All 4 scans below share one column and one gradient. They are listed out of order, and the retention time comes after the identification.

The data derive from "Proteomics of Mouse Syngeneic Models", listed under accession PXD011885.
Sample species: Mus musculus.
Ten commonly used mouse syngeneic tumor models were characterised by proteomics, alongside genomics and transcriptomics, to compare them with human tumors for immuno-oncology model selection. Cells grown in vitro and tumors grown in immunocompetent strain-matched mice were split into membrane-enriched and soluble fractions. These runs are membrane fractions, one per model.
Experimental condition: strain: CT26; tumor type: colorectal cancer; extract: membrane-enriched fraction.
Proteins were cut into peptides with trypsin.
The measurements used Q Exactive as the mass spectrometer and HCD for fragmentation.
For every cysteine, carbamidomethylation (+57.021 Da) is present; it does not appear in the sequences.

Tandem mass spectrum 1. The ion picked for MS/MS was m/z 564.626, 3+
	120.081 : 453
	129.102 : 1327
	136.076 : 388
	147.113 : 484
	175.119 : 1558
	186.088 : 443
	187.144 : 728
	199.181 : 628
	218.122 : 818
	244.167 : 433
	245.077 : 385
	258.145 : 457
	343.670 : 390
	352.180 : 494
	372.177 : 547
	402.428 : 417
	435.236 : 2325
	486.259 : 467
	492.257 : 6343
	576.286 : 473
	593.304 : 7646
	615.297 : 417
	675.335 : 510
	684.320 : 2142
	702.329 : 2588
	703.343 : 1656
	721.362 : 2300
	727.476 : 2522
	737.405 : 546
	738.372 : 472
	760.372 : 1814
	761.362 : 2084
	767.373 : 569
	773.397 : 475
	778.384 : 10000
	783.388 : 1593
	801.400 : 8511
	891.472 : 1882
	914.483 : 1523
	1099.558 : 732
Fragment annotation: immonium Y at 136.08; y1 at 175.12; internal GQ at 186.09; y3^2 at 218.12; internal DE at 245.08; b2 at 258.15; y6-18^2 at 352.18; y3 at 435.24; b4 at 486.26; y4 at 492.26; y5 at 593.30; b5 at 615.30; b6-18 at 684.32; b6 at 702.33; y6 at 721.36; y7-18 at 760.37; y7-17 at 761.36; y7 at 778.38; b7-18 at 783.39; b7 at 801.40; y8 at 891.47; b8 at 914.48; b10 at 1099.56
Best hit: KELDESVLGQTGPYR
Certainty: 99%
Runners-up: none found
tR = 70.4 min

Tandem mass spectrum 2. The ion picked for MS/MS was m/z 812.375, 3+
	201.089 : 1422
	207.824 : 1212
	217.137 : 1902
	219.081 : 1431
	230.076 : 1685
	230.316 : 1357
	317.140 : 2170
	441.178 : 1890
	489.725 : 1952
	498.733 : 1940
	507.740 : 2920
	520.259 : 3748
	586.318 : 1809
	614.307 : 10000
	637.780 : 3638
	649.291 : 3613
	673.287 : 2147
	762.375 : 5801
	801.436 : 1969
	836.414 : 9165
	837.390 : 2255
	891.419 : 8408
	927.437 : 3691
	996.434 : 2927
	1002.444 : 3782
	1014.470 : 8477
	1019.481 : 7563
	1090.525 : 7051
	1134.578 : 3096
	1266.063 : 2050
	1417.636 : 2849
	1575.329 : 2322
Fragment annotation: internal EA at 201.09; internal SM at 219.08; b2 at 317.14; b9-18^2 at 498.73; b9^2 at 507.74; y4 at 520.26; a5 at 586.32; b5 at 614.31; b11^2 at 637.78; y5 at 649.29; b12^2 at 673.29; y6 at 762.38; y7 at 891.42; b8 at 927.44; y8-17 at 1002.44; b9 at 1014.47; y8 at 1019.48; y9 at 1090.53
Best hit: CRPSLPSESMEAAQELENQMK
Certainty: 99%
Runners-up: none found
tR = 100.1 min

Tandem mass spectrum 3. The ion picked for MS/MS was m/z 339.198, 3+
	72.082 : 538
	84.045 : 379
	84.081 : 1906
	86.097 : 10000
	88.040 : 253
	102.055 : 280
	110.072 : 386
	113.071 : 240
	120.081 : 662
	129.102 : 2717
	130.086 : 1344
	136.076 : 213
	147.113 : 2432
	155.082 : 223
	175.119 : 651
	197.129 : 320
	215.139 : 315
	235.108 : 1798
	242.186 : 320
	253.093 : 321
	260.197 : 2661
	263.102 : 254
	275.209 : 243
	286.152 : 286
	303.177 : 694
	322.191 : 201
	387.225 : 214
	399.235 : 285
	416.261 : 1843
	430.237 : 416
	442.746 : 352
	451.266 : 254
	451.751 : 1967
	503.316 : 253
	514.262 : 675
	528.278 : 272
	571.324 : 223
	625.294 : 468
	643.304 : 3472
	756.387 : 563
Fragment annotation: immonium E-18 at 84.05; immonium K-17 at 84.08; immonium L/I at 86.10; immonium D at 88.04; immonium E at 102.06; y1-18 at 129.10; y1-17 at 130.09; y1 at 147.11; a2 at 215.14; y2-18 at 242.19; y2 at 260.20; internal ER at 286.15; y6^2 at 387.23; b3 at 399.24; y7-18^2 at 442.75; y7^2 at 451.75; internal RLED at 514.26; internal ERLE at 528.28; b6 at 756.39
Best hit: LERLEDLK
Certainty: 99%
Runners-up: none found
tR = 49.6 min

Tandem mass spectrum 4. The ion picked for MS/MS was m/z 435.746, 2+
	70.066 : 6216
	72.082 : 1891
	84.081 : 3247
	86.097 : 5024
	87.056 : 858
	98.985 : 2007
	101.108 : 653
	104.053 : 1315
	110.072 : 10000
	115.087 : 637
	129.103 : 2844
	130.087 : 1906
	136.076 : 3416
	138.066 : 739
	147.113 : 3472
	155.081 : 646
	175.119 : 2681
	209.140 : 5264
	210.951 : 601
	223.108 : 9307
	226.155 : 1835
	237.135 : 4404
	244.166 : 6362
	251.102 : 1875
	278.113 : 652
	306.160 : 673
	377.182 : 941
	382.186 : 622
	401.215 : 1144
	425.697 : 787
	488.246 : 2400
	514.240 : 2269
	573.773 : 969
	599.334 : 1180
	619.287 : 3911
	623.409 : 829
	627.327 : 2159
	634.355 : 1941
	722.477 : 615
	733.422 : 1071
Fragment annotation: immonium P at 70.07; immonium V at 72.08; immonium K-17 at 84.08; immonium L/I at 86.10; immonium N at 87.06; immonium K at 101.11; immonium H at 110.07; y1-18 at 129.10; y1-17 at 130.09; immonium Y at 136.08; y1 at 147.11; a2 at 209.14; y2-18 at 226.16; b2 at 237.14; y2 at 244.17; internal YN at 278.11; internal VYN at 377.18; b3-18 at 382.19; b4 at 514.24; a5 at 599.33; b5 at 627.33; y5 at 634.36; y6 at 733.42
Best hit: HVYNLPK
Certainty: 99%
Runners-up: none found
tR = 35.7 min